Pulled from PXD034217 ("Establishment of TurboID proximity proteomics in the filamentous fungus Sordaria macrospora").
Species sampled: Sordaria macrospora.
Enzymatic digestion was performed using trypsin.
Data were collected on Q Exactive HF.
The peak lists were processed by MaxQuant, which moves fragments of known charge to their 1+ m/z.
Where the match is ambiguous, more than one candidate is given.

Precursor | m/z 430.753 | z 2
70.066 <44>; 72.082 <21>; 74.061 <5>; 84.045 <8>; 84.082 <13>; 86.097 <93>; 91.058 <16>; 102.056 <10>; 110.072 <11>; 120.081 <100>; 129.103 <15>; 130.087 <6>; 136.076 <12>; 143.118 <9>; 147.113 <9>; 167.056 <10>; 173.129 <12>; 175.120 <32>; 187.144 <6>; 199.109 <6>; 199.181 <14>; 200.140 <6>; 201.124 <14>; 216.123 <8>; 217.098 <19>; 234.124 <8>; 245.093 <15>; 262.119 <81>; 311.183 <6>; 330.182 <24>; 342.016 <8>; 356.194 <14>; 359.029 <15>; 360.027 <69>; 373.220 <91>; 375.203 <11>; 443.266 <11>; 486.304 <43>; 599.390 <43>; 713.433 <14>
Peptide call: FNIIPTR
Estimated confidence: 0.99
Chemical formula: C40H65N11O10
Calculated mass: 859.4916 Da
Intensity explained: 63%
Bonds covered: 5 of 6
Species: Sordaria macrospora
Stretches of unproven order: P5-T6
Annotation:
70.066 <44> immonium P; 72.082 <21> n/a; 74.061 <5> immonium T; 84.045 <8> n/a; 84.082 <13> n/a; 86.097 <93> immonium L/I; 91.058 <16> n/a; 102.056 <10> n/a; 110.072 <11> n/a; 120.081 <100> immonium F; 129.103 <15> n/a; 130.087 <6> n/a; 136.076 <12> n/a; 143.118 <9> n/a; 147.113 <9> n/a; 167.056 <10> n/a; 173.129 <12> n/a; 175.120 <32> y1; 187.144 <6> n/a; 199.109 <6> int(PT); 199.181 <14> n/a; 200.140 <6> n/a; 201.124 <14> n/a; 216.123 <8> n/a; 217.098 <19> n/a; 234.124 <8> a2; 245.093 <15> b2-17; 262.119 <81> b2; 311.183 <6> n/a; 330.182 <24> n/a; 342.016 <8> n/a; 356.194 <14> y3-17; 359.029 <15> n/a; 360.027 <69> n/a; 373.220 <91> y3; 375.203 <11> b3; 443.266 <11> n/a; 486.304 <43> y4; 599.390 <43> y5; 713.433 <14> y6